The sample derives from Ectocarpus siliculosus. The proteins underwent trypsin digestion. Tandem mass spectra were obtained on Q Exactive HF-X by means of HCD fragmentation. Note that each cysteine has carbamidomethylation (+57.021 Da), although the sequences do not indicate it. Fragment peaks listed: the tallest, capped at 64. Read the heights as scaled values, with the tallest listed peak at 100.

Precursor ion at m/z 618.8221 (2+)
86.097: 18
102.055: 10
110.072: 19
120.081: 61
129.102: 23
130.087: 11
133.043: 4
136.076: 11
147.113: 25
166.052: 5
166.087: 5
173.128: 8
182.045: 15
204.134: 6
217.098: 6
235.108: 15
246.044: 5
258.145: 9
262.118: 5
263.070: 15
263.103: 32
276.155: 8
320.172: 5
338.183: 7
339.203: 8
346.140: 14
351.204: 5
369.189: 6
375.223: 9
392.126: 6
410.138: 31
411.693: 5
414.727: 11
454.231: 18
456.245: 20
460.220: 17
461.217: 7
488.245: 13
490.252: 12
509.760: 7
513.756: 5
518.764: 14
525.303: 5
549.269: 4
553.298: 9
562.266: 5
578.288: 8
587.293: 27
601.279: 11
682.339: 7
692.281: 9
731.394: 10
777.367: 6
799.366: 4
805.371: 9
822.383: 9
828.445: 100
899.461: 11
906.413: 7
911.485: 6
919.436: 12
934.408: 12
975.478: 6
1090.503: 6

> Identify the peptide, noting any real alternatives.
* SLHSVFSQFGK	0.99

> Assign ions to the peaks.
immonium L/I (86.10) | immonium H (110.07) | immonium F (120.08) | y1-18 (129.10) | y1-17 (130.09) | y1 (147.11) | a2 (173.13) | y2 (204.13) | b3-18 (320.17) | b3 (338.18) | y3 (351.20) | y9-18(2+) (509.76) | y9(2+) (518.76) | y5-17 (549.27) | y8 (899.46)
Probably mixed in: FDM(ox)PLQDVEK/2 at m/z 619.29, with b2 (263.10) | y2 (276.16) | y3 (375.22) | b3 (410.14) | y4 (490.25) | y6 (731.39) | y7 (828.45) | y8 (975.48) | y9 (1090.50)